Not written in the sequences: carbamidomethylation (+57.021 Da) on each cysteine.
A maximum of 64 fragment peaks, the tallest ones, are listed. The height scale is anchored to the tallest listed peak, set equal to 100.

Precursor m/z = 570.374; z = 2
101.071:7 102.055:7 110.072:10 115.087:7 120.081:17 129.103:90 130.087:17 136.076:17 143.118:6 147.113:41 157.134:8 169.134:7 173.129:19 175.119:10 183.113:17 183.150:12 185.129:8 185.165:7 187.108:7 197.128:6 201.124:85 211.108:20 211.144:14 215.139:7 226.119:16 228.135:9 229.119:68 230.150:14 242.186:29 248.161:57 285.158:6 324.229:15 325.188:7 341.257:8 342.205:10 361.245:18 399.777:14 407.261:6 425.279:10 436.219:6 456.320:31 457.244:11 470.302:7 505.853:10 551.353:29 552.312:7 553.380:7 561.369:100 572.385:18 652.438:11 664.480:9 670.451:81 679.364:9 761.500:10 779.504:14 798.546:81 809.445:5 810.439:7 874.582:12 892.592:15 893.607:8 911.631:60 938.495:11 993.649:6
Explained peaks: 102.055 a1; 129.103 y1-H2O; 130.087 y1-NH3; 147.113 y1; 169.134 VP-CO internal; 183.150 PL-CO internal; 197.128 VP internal; 201.124 a2; 211.108 b2-H2O; 211.144 PL internal; 215.139 LT internal; 229.119 b2; 230.150 y2-H2O; 242.186 IK internal; 248.161 y2; 324.229 PLL internal; 341.257 VIK internal; 342.205 b3; 361.245 y3; 399.777 y7++; 425.279 PLLT internal; 456.320 y8++; 470.302 b4; 505.853 y9++; 551.353 b5-H2O; 561.369 p-H2O++; 652.438 y6-H2O; 670.451 y6; 761.500 b7-H2O; 779.504 b7; 798.546 y7; 874.582 b8-H2O; 892.592 b8; 911.631 y8
Suggested sequence: EVIKVPLLTK
Posterior probability: 99%
Mods: none
Theoretical neutral mass: 1138.7325 Da
Backbone bonds with an ion: 7 of 9
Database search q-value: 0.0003
Neutral mass: 1138.733 Da
Order not shown by the fragments: V5-L7

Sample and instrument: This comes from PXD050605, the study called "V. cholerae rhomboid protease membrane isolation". Source organism: Vibrio cholerae O1 biovar El Tor str. N16961. Recorded for this sample: strain: N16961; material: membrane fraction; fraction: gel band 10. Digestion of the proteins employed trypsin. The instrument in this experiment was Orbitrap Fusion Lumos.